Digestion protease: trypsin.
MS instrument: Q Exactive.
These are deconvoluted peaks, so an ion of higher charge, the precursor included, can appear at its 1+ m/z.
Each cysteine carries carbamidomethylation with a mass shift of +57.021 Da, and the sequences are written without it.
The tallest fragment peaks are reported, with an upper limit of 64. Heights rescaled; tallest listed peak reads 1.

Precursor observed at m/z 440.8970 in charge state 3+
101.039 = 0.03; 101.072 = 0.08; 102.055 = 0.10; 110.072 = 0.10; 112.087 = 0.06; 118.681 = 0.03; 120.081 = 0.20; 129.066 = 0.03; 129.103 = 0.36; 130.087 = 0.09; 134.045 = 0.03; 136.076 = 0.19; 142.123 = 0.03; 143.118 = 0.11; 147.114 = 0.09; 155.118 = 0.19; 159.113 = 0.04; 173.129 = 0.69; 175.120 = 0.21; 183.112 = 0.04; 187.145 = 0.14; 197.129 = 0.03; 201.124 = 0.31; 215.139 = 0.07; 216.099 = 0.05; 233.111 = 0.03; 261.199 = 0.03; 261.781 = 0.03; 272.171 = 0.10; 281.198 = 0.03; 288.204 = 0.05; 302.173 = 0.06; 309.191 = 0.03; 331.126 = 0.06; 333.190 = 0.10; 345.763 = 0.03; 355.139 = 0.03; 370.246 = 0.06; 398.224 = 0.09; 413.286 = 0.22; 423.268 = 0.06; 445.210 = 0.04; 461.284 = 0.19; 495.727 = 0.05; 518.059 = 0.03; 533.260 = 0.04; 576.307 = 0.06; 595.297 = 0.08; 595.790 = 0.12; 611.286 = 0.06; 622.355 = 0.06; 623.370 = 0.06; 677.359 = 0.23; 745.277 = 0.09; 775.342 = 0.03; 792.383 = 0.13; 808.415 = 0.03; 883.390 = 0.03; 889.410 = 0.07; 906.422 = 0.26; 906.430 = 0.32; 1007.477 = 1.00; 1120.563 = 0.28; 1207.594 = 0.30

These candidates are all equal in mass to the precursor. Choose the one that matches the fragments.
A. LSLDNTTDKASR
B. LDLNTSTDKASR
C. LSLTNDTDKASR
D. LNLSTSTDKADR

LSLTNDTDKASR, listed as C. b and y ions matched: 9 for A, 6 for B, 11 for C and 3 for D.

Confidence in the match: high, 99%
Annotation: immonium R-17 at 112.087 | a2 at 173.129 | y1 at 175.120 | b2-18 at 183.112 | internal-LT-28 at 187.145 | internal-LT-18 at 197.129 | b2 at 201.124 | internal-LT at 215.139 | internal-TN at 216.099 | internal-SLT at 302.173 | internal-TND at 331.126 | y3 at 333.190 | y8-17^2 at 445.210 | y4 at 461.284 | y9-17^2 at 495.727 | y5 at 576.307 | y11-18^2 at 595.297 | y11-17^2 at 595.790 | y6 at 677.359 | y7 at 792.383 | y8-17 at 889.410 | y8 at 906.430 | y9 at 1007.477 | y10 at 1120.563 | y11 at 1207.594